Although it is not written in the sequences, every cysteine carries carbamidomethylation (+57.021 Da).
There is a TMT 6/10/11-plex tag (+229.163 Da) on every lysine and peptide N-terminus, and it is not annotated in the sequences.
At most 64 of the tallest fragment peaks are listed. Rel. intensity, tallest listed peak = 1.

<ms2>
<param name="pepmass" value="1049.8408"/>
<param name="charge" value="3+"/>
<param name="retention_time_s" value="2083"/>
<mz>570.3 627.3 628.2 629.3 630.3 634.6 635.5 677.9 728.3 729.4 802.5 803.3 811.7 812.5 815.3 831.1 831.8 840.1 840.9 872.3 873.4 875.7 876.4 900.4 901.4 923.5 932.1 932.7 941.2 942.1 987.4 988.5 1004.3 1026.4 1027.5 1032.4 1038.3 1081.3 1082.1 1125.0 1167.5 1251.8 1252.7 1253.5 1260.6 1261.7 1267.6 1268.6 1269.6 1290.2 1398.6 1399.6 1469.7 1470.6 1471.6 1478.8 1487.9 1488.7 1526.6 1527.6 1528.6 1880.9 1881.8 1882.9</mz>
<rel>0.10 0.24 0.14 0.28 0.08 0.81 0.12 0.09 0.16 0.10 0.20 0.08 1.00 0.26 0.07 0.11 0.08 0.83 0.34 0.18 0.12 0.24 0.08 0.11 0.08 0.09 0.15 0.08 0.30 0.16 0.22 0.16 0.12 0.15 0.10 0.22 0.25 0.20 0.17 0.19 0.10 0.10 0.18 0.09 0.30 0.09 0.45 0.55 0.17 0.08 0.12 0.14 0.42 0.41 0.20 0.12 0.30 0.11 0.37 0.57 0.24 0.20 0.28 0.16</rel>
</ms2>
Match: GPTGSP[Oxidation]GTSGPP[Oxidation]GSAGPP[Oxidation]GSP[Oxidation]GPQGSTGPQGIR
P(correct): 30%
Fragment matches: y17 2+ (811.7); y18 2+ (840.1); y13 2+ (634.6); y13 (1267.6); b15 (1469.7); b15 isotope (1470.6); b16 (1526.6); b20 2+ (941.2); b20 isotope (1881.8); b5 (629.3); y6 (627.3); y19 2+ (875.7); b9 (987.4); y24 2+ (1081.3); b20 (1880.9); y9 (872.3); y7 (728.3); b9 isotope (988.5); b20-H2O 2+ (932.1); b10-H2O or b22 2+ (1026.4); y9 isotope (873.4); b14 (1398.6); y22 2+ (1004.3); b8 (900.4); y7 isotope (729.4); b25 2+ (1167.5); y5 (570.3); y14 2+ (677.9); b5 isotope (630.3); y18-NH3 2+ (831.8); b8 isotope (901.4); y8 (815.3)

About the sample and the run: Sample source (organism): Homo sapiens. Digestion protease: trypsin. Tandem mass spectra were obtained on Orbitrap Fusion by means of CID fragmentation. Fragment m/z values are accurate only to about 0.5.